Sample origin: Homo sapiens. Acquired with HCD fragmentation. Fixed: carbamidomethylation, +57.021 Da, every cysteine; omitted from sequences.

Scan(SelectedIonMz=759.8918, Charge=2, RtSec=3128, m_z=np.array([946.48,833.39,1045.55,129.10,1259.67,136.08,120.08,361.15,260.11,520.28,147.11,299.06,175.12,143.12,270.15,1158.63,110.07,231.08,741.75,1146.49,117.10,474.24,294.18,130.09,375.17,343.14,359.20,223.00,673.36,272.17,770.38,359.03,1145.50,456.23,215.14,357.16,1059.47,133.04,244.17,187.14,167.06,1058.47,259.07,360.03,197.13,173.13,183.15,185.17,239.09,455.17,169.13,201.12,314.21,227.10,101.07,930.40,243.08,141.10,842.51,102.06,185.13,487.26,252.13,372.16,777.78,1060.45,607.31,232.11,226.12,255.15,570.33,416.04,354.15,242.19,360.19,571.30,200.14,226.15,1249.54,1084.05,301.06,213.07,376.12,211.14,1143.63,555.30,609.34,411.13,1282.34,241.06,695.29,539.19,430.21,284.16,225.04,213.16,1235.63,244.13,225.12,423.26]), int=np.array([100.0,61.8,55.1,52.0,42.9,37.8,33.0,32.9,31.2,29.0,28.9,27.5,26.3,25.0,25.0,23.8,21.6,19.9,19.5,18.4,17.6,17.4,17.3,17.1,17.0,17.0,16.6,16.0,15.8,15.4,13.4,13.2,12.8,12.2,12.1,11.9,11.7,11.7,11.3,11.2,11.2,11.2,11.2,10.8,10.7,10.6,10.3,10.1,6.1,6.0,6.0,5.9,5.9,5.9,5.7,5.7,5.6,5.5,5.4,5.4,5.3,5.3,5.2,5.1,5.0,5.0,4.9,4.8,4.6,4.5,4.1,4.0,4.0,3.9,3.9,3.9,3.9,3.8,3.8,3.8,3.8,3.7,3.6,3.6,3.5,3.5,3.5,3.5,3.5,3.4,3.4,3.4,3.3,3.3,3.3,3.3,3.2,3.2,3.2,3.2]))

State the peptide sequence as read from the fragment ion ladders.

Precursor record: m/z 759.8918 | charge 2+ | neutral mass 1517.769 Da.

y ladder, starting at 19.018 for water plus a proton, read from the C-terminus:
y1 175.12: +156.10 = R
y2 272.17: +97.05 = P
y3 359.20: +87.03 = S
y4 487.26: +128.06 = Q
y6 673.36: +186.10 = a gap that may be S + V (this step gives no order)
y7 833.39: +160.03 = C(+57.02)
y8 946.48: +113.09 = L/I
y9 1045.55: +99.07 = V
y10 1158.63: +113.08 = L/I
y11 1259.67: +101.04 = T
Spacing between the final y ion and MH+: 259.11 = a gap that may be C(+57.02) + V, or M + Q (this step gives no order)

b ions: N-terminus first, starting mass one proton (1.007):
b2 260.11: +259.10 = a gap that may be C(+57.02) + V, or M + Q (this step gives no order)
b3 361.15: +101.04 = T
b4 474.24: +113.09 = L/I

Together the steps give <259.10>TLVLC<186.10>QSPR, with each open stretch written as its mass. Mass does not tell L from I, so L stands for either.

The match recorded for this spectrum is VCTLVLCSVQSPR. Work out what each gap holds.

259.10: VC[Carbamidomethyl], 259.099 by calculation
186.10: SV, 186.100 by calculation
Whole peptide: calculated 1517.769 Da, measured 1517.769.

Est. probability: 99%
Fragment assignments: 101.07 -> immonium Q | 133.04 -> immonium C(cam) | 175.12 -> y1 | 232.11 -> a2 | 255.15 -> y2-NH3 | 260.11 -> b2 | 272.17 -> y2 | 314.21 -> internal TLV | 343.14 -> b3-H2O | 357.16 -> internal CTL-H2O | 359.20 -> y3 | 361.15 -> b3 | 375.17 -> internal CTL | 456.23 -> b4-H2O | 474.24 -> b4 | 487.26 -> y4 | 555.30 -> b5-H2O | 673.36 -> y6 | 833.39 -> y7 | 946.48 -> y8 | 1045.55 -> y9 | 1158.63 -> y10 | 1259.67 -> y11